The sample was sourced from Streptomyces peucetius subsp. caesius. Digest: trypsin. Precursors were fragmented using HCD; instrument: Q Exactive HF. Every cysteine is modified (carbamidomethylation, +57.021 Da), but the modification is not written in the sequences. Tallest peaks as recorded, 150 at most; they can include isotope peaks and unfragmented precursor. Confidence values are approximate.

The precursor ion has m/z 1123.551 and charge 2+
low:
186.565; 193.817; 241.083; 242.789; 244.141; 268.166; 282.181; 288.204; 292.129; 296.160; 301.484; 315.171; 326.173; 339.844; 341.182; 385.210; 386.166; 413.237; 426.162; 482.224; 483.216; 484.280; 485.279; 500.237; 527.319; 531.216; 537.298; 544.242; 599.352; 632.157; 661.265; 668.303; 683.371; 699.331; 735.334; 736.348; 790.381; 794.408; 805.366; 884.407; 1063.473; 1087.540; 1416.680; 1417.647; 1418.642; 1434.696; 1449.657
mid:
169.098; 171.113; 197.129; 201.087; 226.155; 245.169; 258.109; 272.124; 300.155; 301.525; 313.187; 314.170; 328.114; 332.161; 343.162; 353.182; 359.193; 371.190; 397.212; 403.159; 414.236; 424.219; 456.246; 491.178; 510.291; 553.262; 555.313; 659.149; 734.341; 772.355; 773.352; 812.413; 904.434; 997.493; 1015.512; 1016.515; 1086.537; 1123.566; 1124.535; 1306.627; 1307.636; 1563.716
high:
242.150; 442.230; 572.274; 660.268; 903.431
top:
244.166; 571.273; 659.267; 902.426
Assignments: 244.166 [y2], 359.193 [y3], 571.273 [y5], 734.341 [y6], 805.366 [y7], 902.426 [y8], 1015.512 [y9], 1086.537 [y10], 1306.627 [y12], 1434.696 [y13], 1563.716 [y14], 242.150 [b3], 313.187 [b4], 442.230 [b5], 555.313 [b6], 683.371 [b7], 812.413 [b8], 997.493 [b10], 226.155 [y2-H2O], 341.182 [y3-H2O], 553.262 [y5-H2O], 884.407 [y8-H2O], 1416.680 [y13-H2O], 1417.647 [y13-NH3], 424.219 [b5-H2O], 537.298 [b6-H2O], 794.408 [b8-H2O], 414.236 [a5], 527.319 [a6], 169.098 [internal PA], 171.113 [internal AV], 201.087 [internal AE], 258.109 [internal QE], 282.181 [internal ALP], 292.129 [internal GYA], 296.160 [internal AEL-H2O], 300.155 [internal VAE], 314.170 [internal AEL], 328.114 [internal PDD], 332.161 [internal PAY], 353.182 [internal ELQ-H2O], 371.190 [internal ELQ], 386.166 [internal QEQ], 413.237 [internal VAEL], 491.178 [internal YPDD], 500.237 [internal ELQE], 544.242 [internal PAYPD], 659.267 [internal PAYPDD], 245.169 [y2 isotope], 572.274 [y5 isotope], 660.268 [internal PAYPDD isotope], 661.265 [internal PAYPDD 2nd isotope], 903.431 [y8 isotope], 904.434 [y8 2nd isotope], 1016.515 [y9 isotope], 1087.540 [y10 isotope], 1307.636 [y12 isotope], 1418.642 [y13-NH3 isotope]
Match: AAVAELQEQGYALPAYPDDPK (secure, 99%)
Mods: none
Chemical formula: C101H152N24O34
Share of listed intensity explained: 81%
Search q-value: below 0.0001